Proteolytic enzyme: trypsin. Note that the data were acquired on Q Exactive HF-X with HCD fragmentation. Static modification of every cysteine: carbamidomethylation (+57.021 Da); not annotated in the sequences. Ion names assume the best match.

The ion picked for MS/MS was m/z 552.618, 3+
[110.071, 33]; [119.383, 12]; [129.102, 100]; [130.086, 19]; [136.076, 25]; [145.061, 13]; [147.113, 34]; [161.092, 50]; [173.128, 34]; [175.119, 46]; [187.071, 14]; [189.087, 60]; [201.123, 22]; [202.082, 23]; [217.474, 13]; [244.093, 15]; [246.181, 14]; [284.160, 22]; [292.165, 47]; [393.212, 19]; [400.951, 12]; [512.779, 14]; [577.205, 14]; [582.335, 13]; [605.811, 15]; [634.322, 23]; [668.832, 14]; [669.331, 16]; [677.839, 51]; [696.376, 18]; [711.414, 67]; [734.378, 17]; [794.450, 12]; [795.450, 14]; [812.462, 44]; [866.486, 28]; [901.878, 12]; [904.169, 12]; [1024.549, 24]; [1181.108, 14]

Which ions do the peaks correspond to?
110.07 immonium H
129.10 y1-H2O
130.09 y1-NH3
145.06 internal SG
147.11 y1
161.09 a2
173.13 internal SI-CO
187.07 internal GE
189.09 b2
201.12 internal SI
202.08 internal SGG
244.09 internal GGE
246.18 y2
284.16 b3-H2O
512.78 y10++
582.34 y5
605.81 y12++
634.32 y13++
668.83 y14-H2O++
669.33 y14-H2O++ isotope
677.84 y14++
696.38 y6
734.38 y15++
866.49 y8
1024.55 y10

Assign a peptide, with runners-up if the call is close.
TSISGGEGTGINHQAVK
Confidence: 0.99
Lower-ranked matches: none

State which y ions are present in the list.
y1, y2, y5, y6, y8, y10, y12, y13, y14 and y15.

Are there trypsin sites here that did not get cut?
Count: 0.